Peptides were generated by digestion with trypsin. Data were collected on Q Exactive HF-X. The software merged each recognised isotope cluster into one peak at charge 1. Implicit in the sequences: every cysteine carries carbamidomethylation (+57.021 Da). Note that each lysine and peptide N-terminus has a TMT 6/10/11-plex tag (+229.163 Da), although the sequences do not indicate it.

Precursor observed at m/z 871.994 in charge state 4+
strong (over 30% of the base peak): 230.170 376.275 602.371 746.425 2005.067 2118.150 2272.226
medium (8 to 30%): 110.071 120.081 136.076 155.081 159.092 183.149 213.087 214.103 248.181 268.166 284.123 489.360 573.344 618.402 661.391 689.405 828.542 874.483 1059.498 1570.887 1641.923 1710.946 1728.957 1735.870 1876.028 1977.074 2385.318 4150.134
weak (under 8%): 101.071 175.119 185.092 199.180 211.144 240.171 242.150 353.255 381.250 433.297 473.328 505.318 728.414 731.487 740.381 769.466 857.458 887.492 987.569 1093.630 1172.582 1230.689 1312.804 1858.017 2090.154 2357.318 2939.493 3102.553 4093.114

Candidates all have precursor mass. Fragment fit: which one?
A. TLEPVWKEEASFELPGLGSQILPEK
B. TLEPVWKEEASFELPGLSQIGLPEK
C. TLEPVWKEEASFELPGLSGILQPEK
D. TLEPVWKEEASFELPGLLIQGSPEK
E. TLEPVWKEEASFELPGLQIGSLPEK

D fits best.

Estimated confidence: 0.99
Matched peaks: b13 (2005.067) | b14 (2118.150) | y3 (602.371) | cleaved tag (230.170) | y1 (376.275) | b16 (2272.226) | y5 (746.425) | F immonium (120.081) | internal-LPG (268.166) | b11 (1728.957) | internal-PG (155.081) | internal-LP-CO (183.149) | y6 (874.483) | b3 (573.344) | b10 (1641.923) | W immonium (159.092) | a13 (1977.074) | b12 (1876.028) | y4 (689.405) | b17 (2385.318) | b11-H2O (1710.946) | b9 (1570.887) | b7 (1312.804) | internal-LPGL (381.250) | y7 (987.569) | a14 (2090.154) | y6-NH3 (857.458) | b12-H2O (1858.017) | internal-LP (211.144) | Q immonium (101.071) | b5 (769.466) | y2 (505.318) | a17 (2357.318) | internal-IQ (242.150) | y5-H2O (728.414) | internal-SP (185.092)